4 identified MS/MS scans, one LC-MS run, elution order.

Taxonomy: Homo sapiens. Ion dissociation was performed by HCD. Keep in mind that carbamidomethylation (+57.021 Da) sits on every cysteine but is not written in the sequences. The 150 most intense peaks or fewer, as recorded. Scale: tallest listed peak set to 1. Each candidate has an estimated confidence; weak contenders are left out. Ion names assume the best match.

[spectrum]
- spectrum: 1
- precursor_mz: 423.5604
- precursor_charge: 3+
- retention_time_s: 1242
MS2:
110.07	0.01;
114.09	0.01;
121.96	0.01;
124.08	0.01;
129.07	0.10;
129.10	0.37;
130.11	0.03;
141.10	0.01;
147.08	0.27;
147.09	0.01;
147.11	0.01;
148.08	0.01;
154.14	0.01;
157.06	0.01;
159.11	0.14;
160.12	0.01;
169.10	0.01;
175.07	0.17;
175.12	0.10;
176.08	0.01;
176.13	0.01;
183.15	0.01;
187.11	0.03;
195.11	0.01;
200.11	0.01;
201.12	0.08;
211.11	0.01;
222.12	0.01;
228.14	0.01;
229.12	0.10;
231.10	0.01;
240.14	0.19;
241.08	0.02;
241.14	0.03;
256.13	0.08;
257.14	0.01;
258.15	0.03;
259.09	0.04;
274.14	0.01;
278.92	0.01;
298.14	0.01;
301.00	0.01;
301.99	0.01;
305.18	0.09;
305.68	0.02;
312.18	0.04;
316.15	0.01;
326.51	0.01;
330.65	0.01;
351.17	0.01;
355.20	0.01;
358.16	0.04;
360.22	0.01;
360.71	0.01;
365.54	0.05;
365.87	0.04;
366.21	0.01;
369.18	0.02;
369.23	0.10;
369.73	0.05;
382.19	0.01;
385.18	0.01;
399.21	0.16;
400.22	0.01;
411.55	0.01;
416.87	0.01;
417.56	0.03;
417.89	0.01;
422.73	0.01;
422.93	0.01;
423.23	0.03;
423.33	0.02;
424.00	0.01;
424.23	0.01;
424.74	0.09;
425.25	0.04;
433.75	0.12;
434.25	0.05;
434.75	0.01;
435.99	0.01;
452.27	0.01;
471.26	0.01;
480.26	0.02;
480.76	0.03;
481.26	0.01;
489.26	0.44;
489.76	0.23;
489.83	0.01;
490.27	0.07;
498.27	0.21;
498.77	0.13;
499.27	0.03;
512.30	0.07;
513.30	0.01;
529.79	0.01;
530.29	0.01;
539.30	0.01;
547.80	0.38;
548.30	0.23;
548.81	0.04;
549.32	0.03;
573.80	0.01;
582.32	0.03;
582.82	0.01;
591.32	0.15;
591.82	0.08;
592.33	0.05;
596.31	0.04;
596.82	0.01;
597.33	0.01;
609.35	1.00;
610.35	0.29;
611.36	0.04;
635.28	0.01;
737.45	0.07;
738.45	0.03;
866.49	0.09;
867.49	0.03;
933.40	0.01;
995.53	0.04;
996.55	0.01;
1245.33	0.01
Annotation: y1 +R = 175.12, y2 +H = 312.18, y3 +S = 399.21, y3^2 = 200.11, y4 +L = 512.30, y5 +P = 609.35, y5^2 = 305.18, y6 +K = 737.45, y6^2 = 369.23, y7 +E = 866.49, y7^2 = 433.75, y8 +E = 995.53, y8^2 = 498.27, y9^2 +V = 547.80, y9^3 = 365.54, y10^2 +S = 591.32, b2 +SS = 175.07, b3 +V = 274.14, y3-17 = 382.19, y6-18^2 = 360.22, y6-17^2 = 360.71, y8-18^2 = 489.26, y9-17^2 = 539.30, y10-18^2 = 582.32, b2-18 = 157.06, b3-18 = 256.13, b4-18 = 385.18, a2 = 147.08, precursor-18^3 = 417.56, internal SV-28 = 159.11, internal SV-18 = 169.10, internal SV = 187.11, internal LS = 201.12, internal VE-18 = 211.11, internal VE = 229.12, internal EE-28 = 231.10, internal EK-18 = 240.14, internal EE-18 = 241.08, internal EK = 258.15, internal EE = 259.09, internal SVE-18 = 298.14, internal SVE = 316.15, internal EKP = 355.20, internal VEE = 358.16, immonium H = 110.07, a2 iso1 = 148.08, internal SV-28 iso1 = 160.12, b2 iso1 = 176.08, internal EK-18 iso1 = 241.14, b3-18 iso1 = 257.14, y5^2 iso1 = 305.68, y9^3 iso1 = 365.87, y9^3 iso2 = 366.21, y6^2 iso1 = 369.73, y3 iso1 = 400.22, precursor-18^3 iso1 = 417.89, y7^2 iso1 = 434.25, y7^2 iso2 = 434.75, y8-18^2 iso1 = 489.76, y8-18^2 iso2 = 490.27, y8^2 iso1 = 498.77, y8^2 iso2 = 499.27, y4 iso1 = 513.30, y9^2 iso1 = 548.30, y9^2 iso2 = 548.81, y10-18^2 iso1 = 582.82, y10^2 iso1 = 591.82, y10^2 iso2 = 592.33, y5 iso1 = 610.35, y5 iso2 = 611.36, y6 iso1 = 738.45, y7 iso1 = 867.49
First choice: SSVEEKPLSHR
Probability correct: 99%
Alternative assignments: -

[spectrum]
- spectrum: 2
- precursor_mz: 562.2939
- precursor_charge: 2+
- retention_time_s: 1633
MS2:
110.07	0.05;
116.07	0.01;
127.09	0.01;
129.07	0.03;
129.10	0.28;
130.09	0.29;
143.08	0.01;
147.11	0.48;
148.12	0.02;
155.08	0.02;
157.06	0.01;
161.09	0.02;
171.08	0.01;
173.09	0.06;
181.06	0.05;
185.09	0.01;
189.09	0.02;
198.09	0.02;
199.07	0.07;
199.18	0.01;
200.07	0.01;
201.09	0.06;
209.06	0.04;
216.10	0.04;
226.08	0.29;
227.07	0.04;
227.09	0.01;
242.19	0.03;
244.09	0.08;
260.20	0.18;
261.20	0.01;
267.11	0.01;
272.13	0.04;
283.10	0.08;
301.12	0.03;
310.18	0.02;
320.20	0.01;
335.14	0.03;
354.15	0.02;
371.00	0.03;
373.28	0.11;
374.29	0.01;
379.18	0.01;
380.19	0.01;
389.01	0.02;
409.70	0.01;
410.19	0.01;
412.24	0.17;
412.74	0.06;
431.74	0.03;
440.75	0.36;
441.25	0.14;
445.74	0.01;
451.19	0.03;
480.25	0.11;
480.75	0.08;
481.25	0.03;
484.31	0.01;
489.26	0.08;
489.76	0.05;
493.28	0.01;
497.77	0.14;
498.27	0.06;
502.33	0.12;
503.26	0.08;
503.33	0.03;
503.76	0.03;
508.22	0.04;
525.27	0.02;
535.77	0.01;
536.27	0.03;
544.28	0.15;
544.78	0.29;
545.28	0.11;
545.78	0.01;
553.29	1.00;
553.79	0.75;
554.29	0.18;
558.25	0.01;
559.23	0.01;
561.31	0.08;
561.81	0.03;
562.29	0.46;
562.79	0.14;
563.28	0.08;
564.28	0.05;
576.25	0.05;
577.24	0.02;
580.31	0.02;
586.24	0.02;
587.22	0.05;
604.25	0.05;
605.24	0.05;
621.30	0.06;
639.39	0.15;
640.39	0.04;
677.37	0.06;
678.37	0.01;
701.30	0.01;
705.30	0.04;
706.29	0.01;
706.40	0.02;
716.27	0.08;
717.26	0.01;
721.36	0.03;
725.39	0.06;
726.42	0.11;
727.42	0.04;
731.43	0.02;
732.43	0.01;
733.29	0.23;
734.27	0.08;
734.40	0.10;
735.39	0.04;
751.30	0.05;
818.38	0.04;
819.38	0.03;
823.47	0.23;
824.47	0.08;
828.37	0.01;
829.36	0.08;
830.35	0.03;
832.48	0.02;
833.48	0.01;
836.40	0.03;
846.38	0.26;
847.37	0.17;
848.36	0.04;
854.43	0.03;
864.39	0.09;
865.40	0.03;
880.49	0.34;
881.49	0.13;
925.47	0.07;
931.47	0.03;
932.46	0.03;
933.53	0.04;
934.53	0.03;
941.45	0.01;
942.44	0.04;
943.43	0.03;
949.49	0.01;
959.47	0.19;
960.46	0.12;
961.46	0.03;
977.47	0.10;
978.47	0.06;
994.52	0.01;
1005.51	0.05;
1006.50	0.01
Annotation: y1 +K = 147.11, y2 +L = 260.20, y3 +L = 373.28, y4 +E = 502.33, y5 +H = 639.39, y5^2 = 320.20, y6 +S = 726.42, y7 +P = 823.47, y7^2 = 412.24, y8 +G = 880.49, y8^2 = 440.75, y9^2 +N = 497.77, b2 +EN = 244.09, b3 +G = 301.12, b7 = 751.30, b8 +L = 864.39, b9 +L = 977.47, y1-18 = 129.10, y1-17 = 130.09, y2-18 = 242.19, y4-18 = 484.31, y8-18^2 = 431.74, y9-17^2 = 489.26, b2-18 = 226.08, b2-17 = 227.07, b3-18 = 283.10, b6-18 = 604.25, b7-18 = 733.29, b7-17 = 734.27, b8-18 = 846.38, b9-18 = 959.47, a2 = 216.10, precursor-18^2 = 553.29, precursor^2 = 562.29, internal GP-28 = 127.09, internal GP = 155.08, internal PS = 185.09, internal HE = 267.11, internal GPSH = 379.18, internal HEL = 380.19, internal PSHE = 451.19, internal HELL = 493.28, internal PSHEL = 564.28, internal PSHELL = 677.37, immonium H = 110.07, y1 iso1 = 148.12, b2-18 iso1 = 227.09, y2 iso1 = 261.20, y3 iso1 = 374.29, y7^2 iso1 = 412.74, y8^2 iso1 = 441.25, y9-17^2 iso1 = 489.76, y9^2 iso1 = 498.27, y4 iso1 = 503.33, precursor-18^2 iso1 = 553.79, precursor-18^2 iso2 = 554.29, precursor^2 iso1 = 562.79, y5 iso1 = 640.39, internal PSHELL iso1 = 678.37, y6 iso1 = 727.42, y7 iso1 = 824.47, b8 iso1 = 865.40, y8 iso1 = 881.49, b9 iso1 = 978.47
First choice: ENGPSHELLK
Probability correct: 99%
Alternative assignments: -

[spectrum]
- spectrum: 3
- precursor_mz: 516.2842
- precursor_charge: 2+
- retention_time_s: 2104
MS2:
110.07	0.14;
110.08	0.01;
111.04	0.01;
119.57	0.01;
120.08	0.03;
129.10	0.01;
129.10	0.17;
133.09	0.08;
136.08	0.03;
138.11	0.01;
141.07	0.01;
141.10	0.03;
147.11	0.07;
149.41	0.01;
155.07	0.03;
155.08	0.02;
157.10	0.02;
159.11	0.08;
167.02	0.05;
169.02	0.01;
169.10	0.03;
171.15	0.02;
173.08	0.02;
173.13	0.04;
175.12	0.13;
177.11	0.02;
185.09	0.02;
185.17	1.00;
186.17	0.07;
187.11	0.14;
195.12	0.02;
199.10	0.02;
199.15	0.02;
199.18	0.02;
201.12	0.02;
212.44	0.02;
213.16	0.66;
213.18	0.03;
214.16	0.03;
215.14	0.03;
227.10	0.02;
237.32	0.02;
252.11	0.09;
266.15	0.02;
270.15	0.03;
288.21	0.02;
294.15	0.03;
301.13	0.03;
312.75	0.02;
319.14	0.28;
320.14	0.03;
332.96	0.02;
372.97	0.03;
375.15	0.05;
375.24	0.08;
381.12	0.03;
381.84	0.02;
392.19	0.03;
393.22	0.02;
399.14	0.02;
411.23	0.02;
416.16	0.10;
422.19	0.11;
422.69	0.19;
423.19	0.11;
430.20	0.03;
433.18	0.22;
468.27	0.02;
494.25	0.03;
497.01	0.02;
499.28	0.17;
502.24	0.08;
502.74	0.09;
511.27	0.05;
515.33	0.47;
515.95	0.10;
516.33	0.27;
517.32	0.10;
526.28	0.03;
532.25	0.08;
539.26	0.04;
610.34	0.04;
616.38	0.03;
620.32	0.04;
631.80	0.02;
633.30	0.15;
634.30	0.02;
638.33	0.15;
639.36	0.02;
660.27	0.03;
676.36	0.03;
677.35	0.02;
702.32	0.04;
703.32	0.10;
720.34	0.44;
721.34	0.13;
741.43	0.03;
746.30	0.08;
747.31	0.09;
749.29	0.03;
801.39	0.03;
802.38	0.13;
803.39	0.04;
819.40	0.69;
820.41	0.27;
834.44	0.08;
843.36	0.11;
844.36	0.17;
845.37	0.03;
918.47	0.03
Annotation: y2 +HY = 319.14, y3 +N = 433.18, y4 +V = 532.25, y5 +T = 633.30, y6 +S = 720.34, y7 +V = 819.40, y8 +V = 918.47, b2 +LV = 213.16, y2-18 = 301.13, y3-17 = 416.16, y6-18 = 702.32, y7-18 = 801.39, y7-17 = 802.38, a2 = 185.17, internal VS-28 = 159.11, internal VS-18 = 169.10, internal VV-28 = 171.15, internal TV-28 = 173.13, internal VS = 187.11, internal VV = 199.15, internal TV = 201.12, internal NH = 252.11, immonium H = 110.07, immonium Y = 136.08, a2 iso1 = 186.17, b2 iso1 = 214.16, y2 iso1 = 320.14, y6 iso1 = 721.34, y7 iso1 = 820.41
First choice: LVVSTVNHY
Probability correct: 99%
Alternative assignments: -

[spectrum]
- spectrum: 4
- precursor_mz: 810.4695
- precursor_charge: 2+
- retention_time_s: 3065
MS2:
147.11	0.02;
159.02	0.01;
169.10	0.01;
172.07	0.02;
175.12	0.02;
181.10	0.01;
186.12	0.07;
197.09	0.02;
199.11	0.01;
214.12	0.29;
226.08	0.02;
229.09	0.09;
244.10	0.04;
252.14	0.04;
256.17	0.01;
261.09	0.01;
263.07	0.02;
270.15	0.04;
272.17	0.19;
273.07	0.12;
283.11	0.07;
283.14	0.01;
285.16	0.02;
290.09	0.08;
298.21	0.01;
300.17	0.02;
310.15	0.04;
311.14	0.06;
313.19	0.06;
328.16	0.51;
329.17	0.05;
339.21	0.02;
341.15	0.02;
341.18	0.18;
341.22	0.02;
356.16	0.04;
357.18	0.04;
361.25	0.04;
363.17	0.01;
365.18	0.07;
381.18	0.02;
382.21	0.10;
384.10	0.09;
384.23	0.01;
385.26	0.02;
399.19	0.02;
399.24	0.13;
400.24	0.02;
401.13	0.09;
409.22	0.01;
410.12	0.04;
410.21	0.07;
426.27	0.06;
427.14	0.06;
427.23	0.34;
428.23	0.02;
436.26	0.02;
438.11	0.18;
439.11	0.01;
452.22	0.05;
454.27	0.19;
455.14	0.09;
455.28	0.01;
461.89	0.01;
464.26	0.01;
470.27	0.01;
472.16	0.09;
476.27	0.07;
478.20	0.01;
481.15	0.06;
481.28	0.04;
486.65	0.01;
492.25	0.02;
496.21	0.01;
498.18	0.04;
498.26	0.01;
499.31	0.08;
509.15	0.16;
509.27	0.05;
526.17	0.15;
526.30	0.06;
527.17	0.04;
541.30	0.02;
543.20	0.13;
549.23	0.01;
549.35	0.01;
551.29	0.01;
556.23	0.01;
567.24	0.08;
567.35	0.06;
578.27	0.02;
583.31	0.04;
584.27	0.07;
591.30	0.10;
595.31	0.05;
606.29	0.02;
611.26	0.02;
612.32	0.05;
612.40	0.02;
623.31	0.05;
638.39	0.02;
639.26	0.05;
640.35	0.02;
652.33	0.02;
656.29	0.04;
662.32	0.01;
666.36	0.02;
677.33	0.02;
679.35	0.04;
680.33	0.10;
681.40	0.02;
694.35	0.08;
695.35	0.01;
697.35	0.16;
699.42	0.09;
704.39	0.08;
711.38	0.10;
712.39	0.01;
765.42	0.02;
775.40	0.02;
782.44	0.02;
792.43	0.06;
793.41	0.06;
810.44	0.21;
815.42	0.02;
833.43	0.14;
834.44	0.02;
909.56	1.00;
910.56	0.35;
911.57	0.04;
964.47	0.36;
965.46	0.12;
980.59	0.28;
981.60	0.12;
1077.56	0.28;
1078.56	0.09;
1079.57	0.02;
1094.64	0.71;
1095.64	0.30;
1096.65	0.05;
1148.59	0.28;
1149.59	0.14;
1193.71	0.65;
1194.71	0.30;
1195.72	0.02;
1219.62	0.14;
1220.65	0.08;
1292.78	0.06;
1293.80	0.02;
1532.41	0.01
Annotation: y1 +R = 175.12, y2 +P = 272.17, y3 +I = 385.26, y4 +N = 499.31, y6 +SI = 699.42, y8 +PL = 909.56, y8^2 = 455.28, y9 +A = 980.59, y10 +N = 1094.64, y11 +V = 1193.71, y12 +V = 1292.78, b2 +VN = 214.12, b3 +N = 328.16, b4 +V = 427.23, b5 +V = 526.30, b6 +N = 640.35, b7 +A = 711.38, y6-18 = 681.40, b2-17 = 197.09, b3-18 = 310.15, b3-17 = 311.14, b4-18 = 409.22, b4-17 = 410.21, b5-17 = 509.27, b6-17 = 623.31, b7-17 = 694.35, a2 = 186.12, a3 = 300.17, a4 = 399.24, internal AP = 169.10, internal NN = 229.09, internal VNA = 285.16, internal NVV = 313.19, internal INI = 341.22, internal VNAP = 382.21, internal VVNA = 384.23, internal PLSINI = 638.39, b3 iso1 = 329.17, a4 iso1 = 400.24, b4 iso1 = 428.23, b7-17 iso1 = 695.35, b7 iso1 = 712.39, y8 iso1 = 910.56, y8 iso2 = 911.57, y9 iso1 = 981.60, y10 iso1 = 1095.64, y10 iso2 = 1096.65, y11 iso1 = 1194.71, y11 iso2 = 1195.72
First choice: VNNVVNAPLSINIPR
Probability correct: 99%
Alternative assignments: -